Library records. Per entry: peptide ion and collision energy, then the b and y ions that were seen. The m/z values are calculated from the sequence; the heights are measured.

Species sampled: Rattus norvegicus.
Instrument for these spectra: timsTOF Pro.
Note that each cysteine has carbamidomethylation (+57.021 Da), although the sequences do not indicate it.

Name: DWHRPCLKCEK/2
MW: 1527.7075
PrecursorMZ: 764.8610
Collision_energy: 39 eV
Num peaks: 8
436.186 384 y(3)
595.274 236 b(4)
692.326 999 b(5)
852.357 261 b(6)
934.448 51 y(7)
965.441 215 b(7)
1090.550 476 y(8)
1093.536 241 b(8)

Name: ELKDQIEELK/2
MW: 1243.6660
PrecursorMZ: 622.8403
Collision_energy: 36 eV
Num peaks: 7
486.256 856 b(4)
631.366 999 y(5)
759.425 856 y(6)
856.441 428 b(7)
874.452 539 y(7)
985.484 444 b(8)
1002.547 365 y(8)

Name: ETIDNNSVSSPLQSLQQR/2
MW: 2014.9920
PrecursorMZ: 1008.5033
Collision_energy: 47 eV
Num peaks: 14
303.178 352 y(2)
344.182 737 b(3)
431.236 688 y(3)
459.209 197 b(4)
544.320 573 y(4)
573.251 401 b(5)
631.352 999 y(5)
687.294 369 b(6)
759.411 532 y(6)
774.326 540 b(7)
873.395 237 b(8)
969.548 459 y(8)
1056.580 279 y(9)
1143.612 475 y(10)

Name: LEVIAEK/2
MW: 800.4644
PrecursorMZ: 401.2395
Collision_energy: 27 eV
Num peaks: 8
243.134 494 b(2)
276.155 500 y(2)
342.202 331 b(3)
347.193 364 y(3)
455.286 337 b(4)
460.277 423 y(4)
559.345 999 y(5)
688.388 440 y(6)